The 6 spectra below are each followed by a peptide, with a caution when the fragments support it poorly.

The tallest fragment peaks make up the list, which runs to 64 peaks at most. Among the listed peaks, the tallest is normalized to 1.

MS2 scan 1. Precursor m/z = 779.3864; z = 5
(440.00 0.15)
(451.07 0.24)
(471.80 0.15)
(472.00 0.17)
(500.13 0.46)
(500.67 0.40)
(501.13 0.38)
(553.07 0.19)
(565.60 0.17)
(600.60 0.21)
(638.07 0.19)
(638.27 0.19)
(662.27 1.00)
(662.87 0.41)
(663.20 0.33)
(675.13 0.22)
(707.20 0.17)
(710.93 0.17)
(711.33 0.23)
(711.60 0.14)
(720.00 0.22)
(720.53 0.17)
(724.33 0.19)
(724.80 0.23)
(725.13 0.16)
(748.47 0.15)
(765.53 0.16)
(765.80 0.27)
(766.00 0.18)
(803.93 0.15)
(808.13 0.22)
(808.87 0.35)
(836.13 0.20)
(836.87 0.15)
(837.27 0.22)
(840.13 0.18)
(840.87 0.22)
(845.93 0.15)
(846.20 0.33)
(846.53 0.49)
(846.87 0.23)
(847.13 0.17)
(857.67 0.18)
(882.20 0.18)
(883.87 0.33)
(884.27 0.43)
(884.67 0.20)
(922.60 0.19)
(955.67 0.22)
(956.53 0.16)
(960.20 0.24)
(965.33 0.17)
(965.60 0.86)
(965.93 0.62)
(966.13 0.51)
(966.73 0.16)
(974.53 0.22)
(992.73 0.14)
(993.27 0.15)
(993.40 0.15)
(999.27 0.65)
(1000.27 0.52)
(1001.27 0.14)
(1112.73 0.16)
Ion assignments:
675.13  y5
999.27  y8 +PNL
882.20  y14^2+
955.67  y15^2+ +F
720.53  b4
836.13  b9^2+
992.73  b12^2+ +QNA
1000.27  y8 isotope
Sequence: [TMTpro]-ADN[Deamidated]NFNK[TMTpro]EQQNAFYEILNMPNLNEEQR (doubtful); or [TMTpro]-ADNN[Deamidated]FNK[TMTpro]EQQNAFYEILNMPNLNEEQR (doubtful); or [TMTpro]-ADNNFN[Deamidated]K[TMTpro]EQQNAFYEILNMPNLNEEQR (doubtful)
Neutral mass: 3891.896 Da

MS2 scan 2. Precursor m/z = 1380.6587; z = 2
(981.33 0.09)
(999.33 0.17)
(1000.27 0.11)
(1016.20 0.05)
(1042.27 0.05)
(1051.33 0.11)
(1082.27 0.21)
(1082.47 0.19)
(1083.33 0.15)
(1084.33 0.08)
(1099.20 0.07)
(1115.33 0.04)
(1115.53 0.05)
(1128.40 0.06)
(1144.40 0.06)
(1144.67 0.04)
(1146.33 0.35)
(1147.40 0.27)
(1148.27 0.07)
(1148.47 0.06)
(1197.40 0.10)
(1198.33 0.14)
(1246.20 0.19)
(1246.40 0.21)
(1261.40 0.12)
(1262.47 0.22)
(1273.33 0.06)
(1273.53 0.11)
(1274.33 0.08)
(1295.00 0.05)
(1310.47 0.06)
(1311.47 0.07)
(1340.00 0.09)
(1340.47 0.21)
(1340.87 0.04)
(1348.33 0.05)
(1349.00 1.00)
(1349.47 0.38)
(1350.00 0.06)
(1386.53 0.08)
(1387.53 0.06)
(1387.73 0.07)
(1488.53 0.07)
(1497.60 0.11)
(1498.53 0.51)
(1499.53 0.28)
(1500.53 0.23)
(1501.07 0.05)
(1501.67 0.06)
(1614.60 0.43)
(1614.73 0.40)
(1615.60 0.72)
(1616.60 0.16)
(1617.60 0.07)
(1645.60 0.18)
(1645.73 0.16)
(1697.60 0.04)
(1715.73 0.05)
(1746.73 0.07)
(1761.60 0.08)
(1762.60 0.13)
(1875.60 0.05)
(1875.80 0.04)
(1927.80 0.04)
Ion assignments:
999.33  y8
1146.33  y9 +M[Oxidation]
1261.40  y10 +N[Deamidated]
981.33  b6
1144.40  b7 +Y
1273.53  b8 +E
1386.53  b9 +I
1614.60  b11 +LN[Deamidated]
1761.60  b12 +M[Oxidation]
1128.40  y9-18
1762.60  y14-17
1000.27  y8 isotope
1147.40  y9 isotope
1274.33  b8 isotope
1387.53  b9 isotope
Sequence: [TMTpro]-DQQSAFYEILN[Deamidated]M[Oxidation]PNLNEEQR (leaning)
Neutral mass: 2759.303 Da

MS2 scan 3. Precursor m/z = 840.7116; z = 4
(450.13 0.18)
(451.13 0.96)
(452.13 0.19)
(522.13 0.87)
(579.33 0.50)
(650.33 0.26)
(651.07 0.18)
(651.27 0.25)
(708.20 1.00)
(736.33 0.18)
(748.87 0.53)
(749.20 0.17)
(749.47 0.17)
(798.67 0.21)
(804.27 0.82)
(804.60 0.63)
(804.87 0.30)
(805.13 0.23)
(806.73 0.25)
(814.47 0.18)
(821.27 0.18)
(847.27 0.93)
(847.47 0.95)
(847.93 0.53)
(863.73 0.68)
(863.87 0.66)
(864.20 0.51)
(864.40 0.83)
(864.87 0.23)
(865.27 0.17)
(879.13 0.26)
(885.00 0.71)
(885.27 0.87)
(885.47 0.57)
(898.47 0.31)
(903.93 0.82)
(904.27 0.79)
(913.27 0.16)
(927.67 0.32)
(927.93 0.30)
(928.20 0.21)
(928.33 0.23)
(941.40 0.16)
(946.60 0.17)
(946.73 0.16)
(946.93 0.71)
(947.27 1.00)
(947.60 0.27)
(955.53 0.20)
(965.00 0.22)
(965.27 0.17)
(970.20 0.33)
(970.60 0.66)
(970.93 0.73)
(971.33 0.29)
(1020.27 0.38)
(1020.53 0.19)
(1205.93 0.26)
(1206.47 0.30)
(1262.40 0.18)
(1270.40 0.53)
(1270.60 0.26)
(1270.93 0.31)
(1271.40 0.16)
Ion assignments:
451.13  y1 +K[TMTpro]
579.33  y2 +Q
650.33  y3 +A
749.47  b8^2+
864.40  b10^2+ +DD
1020.53  b13^2+ +PSQ
1206.47  b17^2+
947.60  b12-18^2+
452.13  y1 isotope
Sequence: [TMTpro]-N[Deamidated]GFIQSLK[TMTpro]DDPSQSANVLGEAQK[TMTpro] (tentative); or [TMTpro]-NGFIQSLK[TMTpro]DDPSQSAN[Deamidated]VLGEAQK[TMTpro] (doubtful); or [TMTpro]-NGFIQ[Deamidated]SLK[TMTpro]DDPSQSANVLGEAQK[TMTpro] (doubtful); or [TMTpro]-NGFIQSLK[TMTpro]DDPSQ[Deamidated]SANVLGEAQK[TMTpro] (doubtful)
Neutral mass: 3358.817 Da

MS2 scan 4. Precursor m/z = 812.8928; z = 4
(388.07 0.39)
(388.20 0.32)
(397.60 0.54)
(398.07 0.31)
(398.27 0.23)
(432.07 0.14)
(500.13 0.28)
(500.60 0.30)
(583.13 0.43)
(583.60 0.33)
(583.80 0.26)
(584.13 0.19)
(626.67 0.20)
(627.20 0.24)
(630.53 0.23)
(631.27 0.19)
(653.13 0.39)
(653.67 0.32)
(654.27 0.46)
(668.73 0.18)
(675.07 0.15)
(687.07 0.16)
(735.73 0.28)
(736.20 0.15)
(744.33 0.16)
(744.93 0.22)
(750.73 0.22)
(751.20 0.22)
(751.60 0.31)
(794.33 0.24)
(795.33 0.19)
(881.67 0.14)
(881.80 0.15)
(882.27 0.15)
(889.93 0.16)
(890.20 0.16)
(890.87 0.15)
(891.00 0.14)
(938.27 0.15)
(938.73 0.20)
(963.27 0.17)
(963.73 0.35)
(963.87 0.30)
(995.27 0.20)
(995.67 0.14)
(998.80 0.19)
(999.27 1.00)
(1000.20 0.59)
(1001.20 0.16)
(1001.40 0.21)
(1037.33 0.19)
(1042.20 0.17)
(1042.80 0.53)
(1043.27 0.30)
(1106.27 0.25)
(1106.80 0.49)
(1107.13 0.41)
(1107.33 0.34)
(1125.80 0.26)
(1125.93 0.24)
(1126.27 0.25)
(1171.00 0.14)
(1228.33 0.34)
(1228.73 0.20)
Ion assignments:
432.07  y3 +EQR
744.33  y12^2+
890.20  y14^2+ +YE
963.73  y15^2+ +F
1042.80  y17^2+ +SA
1106.80  y18^2+ +Q
1171.00  y19^2+ +Q
1228.33  y20^2+ +D
794.33  b3 +[TMTpro]-FNK[Succinyl]
397.60  b3^2+
1037.33  b5 +DQ
583.60  b6^2+ +Q
736.20  b9^2+ +SAF
882.27  b11^2+ +YE
938.73  b12^2+ +I
995.27  b13^2+ +L
1125.80  b15^2+ +NM[Oxidation]
999.27  y16^2+ or y8
Sequence: [TMTpro]-FNK[Succinyl]DQQSAFYEILNM[Oxidation]PNLNEEQR (fairly confident)
Formula: C135[13C]7H215N35[15N]2O48S; Monoisotopic mass: 3247.5416 Da; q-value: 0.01; Neutral mass: 3247.542 Da; Order not fixed by the main ion series: F1-K3, S7-A8, Y10-E11, N14-M15, P16-E20, E21-R23

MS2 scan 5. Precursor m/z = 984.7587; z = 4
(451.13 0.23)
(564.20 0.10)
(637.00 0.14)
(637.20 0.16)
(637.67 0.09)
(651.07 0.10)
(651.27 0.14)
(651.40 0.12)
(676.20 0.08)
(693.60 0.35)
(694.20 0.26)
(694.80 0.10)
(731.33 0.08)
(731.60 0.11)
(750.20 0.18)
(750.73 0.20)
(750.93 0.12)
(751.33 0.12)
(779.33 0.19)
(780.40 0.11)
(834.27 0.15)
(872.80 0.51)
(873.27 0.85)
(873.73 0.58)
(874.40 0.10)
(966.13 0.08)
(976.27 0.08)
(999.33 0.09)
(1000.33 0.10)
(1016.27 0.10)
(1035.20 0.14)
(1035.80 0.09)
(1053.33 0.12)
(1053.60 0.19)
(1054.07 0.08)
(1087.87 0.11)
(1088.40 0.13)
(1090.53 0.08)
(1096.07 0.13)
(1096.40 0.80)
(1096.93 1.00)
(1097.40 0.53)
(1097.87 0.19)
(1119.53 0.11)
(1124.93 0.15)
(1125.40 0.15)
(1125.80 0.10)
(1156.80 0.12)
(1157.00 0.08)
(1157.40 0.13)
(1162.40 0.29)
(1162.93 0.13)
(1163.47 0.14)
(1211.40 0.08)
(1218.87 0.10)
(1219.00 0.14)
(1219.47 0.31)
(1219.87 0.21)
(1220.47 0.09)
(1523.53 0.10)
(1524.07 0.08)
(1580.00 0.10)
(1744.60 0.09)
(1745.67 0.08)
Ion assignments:
451.13  y1 +K[TMTpro]
564.20  y2 +L
651.27  y3 +S
779.33  y4 +Q
1211.40  y8
1096.93  y16^2+
731.60  y16^3+
1162.40  y17^2+ +M
1219.47  y18^2+ +N
676.20  b3 +[TMTpro]-DQQ
834.27  b5 +SA
1744.60  b12
872.80  b12^2+
1156.80  b17^2+
780.40  y4 isotope
1745.67  b12 isotope
Sequence: [TMTpro]-DQQSAFYEILNMPNLNEEQRN[Deamidated]GFIQSLK[TMTpro] (tentative); or [TMTpro]-DQQSAFYEILNMPNLN[Deamidated]EEQRNGFIQSLK[TMTpro] (doubtful); or [TMTpro]-DQQSAFYEILNMPN[Deamidated]LNEEQRNGFIQSLK[TMTpro] (doubtful)
Neutral mass: 3935.006 Da

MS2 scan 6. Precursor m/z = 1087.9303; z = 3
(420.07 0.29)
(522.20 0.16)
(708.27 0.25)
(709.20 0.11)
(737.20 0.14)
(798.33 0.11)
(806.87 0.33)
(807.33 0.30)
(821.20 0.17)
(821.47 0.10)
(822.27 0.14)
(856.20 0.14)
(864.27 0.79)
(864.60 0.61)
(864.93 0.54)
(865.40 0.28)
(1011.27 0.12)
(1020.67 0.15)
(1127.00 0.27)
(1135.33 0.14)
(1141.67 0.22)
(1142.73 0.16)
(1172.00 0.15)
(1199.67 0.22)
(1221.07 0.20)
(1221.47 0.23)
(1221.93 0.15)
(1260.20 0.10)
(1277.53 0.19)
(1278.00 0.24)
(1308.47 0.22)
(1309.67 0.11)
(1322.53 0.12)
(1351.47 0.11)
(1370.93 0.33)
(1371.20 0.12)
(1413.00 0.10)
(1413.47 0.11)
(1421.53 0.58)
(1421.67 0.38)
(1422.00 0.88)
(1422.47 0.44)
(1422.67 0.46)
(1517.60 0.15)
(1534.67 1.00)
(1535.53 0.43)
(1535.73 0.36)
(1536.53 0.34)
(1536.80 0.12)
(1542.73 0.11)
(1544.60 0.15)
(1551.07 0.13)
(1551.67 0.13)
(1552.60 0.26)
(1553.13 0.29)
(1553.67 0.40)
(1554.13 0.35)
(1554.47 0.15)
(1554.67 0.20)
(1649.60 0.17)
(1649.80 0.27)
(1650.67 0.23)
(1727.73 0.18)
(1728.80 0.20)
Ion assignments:
522.20  y2 +AK[TMTpro]
708.27  y4 +GE
821.47  y5 +L
1534.67  y12
1649.80  y13 +D
1422.00  y21^2+
420.07  b1 +[TMTpro]-N[Deamidated]
737.20  b4 +GFI
806.87  b9^2+
1727.73  b10 +D
864.27  b10^2+
1020.67  b13^2+ +PSQ
1172.00  b16^2+ +STN
1221.47  b17^2+ +V
1278.00  b18^2+ +L
1370.93  b20^2+ +GE
709.20  y4 isotope
1535.53  y12 isotope
1650.67  y13 isotope
1728.80  b10 isotope
Sequence: [TMTpro]-N[Deamidated]GFIQSLK[TMTpro]DDPSQSTNVLGEAK[TMTpro] (fairly confident)
Formula: C124[13C]21H236N30[15N]6O47; Monoisotopic mass: 3260.7710 Da; Neutral mass: 3260.769 Da; Order not fixed by the main ion series: G2-I4, Q5-D9, P11-Q13, S14-N16, G19-E20, A21-K22

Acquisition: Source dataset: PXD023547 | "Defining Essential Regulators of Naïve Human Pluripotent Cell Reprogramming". The sample is from Homo sapiens. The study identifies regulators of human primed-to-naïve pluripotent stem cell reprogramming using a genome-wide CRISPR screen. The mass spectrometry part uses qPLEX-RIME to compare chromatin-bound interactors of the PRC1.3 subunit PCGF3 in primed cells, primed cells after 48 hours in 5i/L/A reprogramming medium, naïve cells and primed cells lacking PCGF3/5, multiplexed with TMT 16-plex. Sample conditions: material: pluripotent stem cell chromatin; extract: anti-PCGF3+5 chromatin immunoprecipitation (RIME). Digestion was done with trypsin. Instrument: Orbitrap Fusion Lumos, CID. Expect fragment mass errors of up to 0.5 m/z.